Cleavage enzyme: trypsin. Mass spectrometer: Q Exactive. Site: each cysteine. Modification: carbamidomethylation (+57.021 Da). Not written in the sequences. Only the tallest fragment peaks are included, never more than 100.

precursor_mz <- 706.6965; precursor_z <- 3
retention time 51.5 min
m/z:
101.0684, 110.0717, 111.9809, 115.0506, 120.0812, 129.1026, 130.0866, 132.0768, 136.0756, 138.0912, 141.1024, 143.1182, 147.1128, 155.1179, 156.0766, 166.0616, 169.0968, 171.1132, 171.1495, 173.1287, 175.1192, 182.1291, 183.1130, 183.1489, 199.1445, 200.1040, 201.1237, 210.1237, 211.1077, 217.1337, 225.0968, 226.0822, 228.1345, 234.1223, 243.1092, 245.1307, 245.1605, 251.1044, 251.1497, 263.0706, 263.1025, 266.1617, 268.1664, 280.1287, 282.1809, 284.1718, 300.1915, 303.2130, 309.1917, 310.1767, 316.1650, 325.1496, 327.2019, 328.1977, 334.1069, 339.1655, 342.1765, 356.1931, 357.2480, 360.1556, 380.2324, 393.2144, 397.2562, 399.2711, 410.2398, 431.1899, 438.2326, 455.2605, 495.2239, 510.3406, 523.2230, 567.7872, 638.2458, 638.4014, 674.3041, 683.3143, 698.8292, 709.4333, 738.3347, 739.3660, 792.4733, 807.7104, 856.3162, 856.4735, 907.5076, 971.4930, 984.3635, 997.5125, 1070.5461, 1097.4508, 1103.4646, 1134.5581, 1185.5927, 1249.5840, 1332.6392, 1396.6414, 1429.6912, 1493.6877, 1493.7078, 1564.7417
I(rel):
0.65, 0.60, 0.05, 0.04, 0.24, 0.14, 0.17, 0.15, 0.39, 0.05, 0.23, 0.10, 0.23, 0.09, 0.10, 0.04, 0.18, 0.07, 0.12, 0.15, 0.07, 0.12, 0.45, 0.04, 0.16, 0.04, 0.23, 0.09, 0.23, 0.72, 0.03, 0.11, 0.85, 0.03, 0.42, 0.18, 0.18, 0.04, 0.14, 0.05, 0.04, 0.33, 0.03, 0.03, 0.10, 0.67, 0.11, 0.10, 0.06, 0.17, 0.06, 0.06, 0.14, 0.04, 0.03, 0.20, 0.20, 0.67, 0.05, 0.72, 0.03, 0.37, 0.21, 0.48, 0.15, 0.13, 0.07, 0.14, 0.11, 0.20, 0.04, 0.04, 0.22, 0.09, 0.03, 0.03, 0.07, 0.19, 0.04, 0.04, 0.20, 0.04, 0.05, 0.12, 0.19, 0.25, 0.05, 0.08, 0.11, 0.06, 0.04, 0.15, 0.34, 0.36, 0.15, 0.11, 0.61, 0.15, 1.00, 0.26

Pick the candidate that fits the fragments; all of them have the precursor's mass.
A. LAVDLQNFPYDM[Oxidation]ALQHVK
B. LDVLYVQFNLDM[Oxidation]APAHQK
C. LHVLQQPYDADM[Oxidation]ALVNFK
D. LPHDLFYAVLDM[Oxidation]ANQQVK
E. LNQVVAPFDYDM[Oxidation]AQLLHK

Answer: E (LNQVVAPFDYDM[Oxidation]AQLLHK).

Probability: 0.99
Ion assignments: y1 (147.1128), y2 (284.1718), y3 (397.2562), y4 (510.3406), y5 (638.4014), y6 (709.4333), y7 (856.4735), y8 (971.4930), y9 (1134.5581), y9++ (567.7872), y10 (1249.5840), y11 (1396.6414), y11++ (698.8292), y12 (1493.7078), y13 (1564.7417), b2 (228.1345), b3 (356.1931), b4 (455.2605), y1-H2O (129.1026), y1-NH3 (130.0866), y2-H2O (266.1617), y3-NH3 (380.2324), y7-CH4SO (792.4733), y10-CH4SO (1185.5927), b2-H2O (210.1237), b2-NH3 (211.1077), b3-NH3 (339.1655), b4-NH3 (438.2326), a3 (328.1977), internal AP-CO (141.1024), internal VA-CO (143.1182), internal AP (169.0968), internal VA (171.1132), internal VV-CO (171.1495), internal VV (199.1445), internal AQ (200.1040), internal PF-CO (217.1337), internal NQ (243.1092), internal PF (245.1307), internal LH (251.1497), internal DM[Oxidation] (263.0706), internal FD (263.1025), internal VAP (268.1664), internal APF (316.1650), internal QVV (327.2019), internal DM[Oxidation]A (334.1069), internal NQV (342.1765), internal PFD (360.1556), internal APFD (431.1899), internal PFDYD (638.2458), H immonium (110.0717), F immonium (120.0812), Y immonium (136.0756)